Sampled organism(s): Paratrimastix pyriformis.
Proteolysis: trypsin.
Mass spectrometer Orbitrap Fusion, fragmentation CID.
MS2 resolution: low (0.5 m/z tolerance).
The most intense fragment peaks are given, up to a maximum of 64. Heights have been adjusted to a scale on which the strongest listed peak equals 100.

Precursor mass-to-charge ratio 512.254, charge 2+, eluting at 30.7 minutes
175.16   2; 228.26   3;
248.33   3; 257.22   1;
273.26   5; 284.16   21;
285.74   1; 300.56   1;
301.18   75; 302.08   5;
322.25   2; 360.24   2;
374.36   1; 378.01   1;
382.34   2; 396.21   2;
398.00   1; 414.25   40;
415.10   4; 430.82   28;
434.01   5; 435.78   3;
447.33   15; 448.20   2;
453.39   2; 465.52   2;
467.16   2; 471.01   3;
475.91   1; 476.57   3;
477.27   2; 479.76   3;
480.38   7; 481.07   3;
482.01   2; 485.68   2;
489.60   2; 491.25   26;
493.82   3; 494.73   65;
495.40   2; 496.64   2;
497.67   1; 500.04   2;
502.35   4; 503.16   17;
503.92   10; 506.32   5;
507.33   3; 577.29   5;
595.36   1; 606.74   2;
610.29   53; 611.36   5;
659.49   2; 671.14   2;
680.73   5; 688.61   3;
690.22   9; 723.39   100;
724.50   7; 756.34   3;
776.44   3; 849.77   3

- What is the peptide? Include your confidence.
  YHLYSQGR 0.99

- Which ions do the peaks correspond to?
  - 723.39: y6
- 301.18: b2
- 610.29: y5
- 414.25: b3
- 430.82: y7^2
- 284.16: b2-NH3
- 503.16: precursor-H2O^2
- 447.33: y4
- 724.50: y6 13C
- 273.26: a2
- 577.29: b4
- 611.36: y5 13C
- 415.10: b3 13C
- 448.20: y4 13C

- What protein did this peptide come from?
  dihydropyrimidine dehydrogenase (NADP(+)) (PAPYR_2780, A0ABQ8UP25), residues 852 to 859.

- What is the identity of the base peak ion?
  m/z 723.39: y6, the last 6 residues (LYSQGR), charge 1+.